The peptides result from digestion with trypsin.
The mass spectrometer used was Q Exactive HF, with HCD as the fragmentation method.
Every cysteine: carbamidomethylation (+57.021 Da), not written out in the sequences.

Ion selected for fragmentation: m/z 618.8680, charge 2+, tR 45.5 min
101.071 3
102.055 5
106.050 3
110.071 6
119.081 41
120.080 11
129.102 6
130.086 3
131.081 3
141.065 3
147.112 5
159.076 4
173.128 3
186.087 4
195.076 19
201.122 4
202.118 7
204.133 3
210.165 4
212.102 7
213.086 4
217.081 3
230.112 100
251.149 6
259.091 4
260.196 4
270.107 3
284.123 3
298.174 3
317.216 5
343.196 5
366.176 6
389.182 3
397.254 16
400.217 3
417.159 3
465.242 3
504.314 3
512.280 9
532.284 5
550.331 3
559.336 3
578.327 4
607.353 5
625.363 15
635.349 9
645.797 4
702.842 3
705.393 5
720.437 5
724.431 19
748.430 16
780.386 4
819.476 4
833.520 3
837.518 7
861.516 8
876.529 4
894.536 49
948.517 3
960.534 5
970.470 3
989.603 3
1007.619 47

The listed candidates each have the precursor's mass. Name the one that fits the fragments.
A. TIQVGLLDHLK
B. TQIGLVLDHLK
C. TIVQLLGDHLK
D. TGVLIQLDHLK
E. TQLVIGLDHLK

Candidate B. Matches among the b and y ions: 7 for A, 13 for B, 4 for C, 6 for D and 10 for E.

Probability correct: 99%
What each peak is: immonium Q at 101.071, immonium H at 110.071, y1-H2O at 129.102, y1-NH3 at 130.086, y1 at 147.112, a2 at 202.118, b2-H2O at 212.102, b2-NH3 at 213.086, b2 at 230.112, int. HL at 251.149, y2 at 260.196, b3 at 343.196, int. LDH at 366.176, y3 at 397.254, b4 at 400.217, int. VLDH at 465.242, y9(2+) at 504.314, y4 at 512.280, y10-H2O(2+) at 559.336, y5-H2O at 607.353, y5 at 625.363, y6 at 724.431, y7 at 837.518, y8-H2O at 876.529, y8 at 894.536, y9-H2O at 989.603, y9 at 1007.619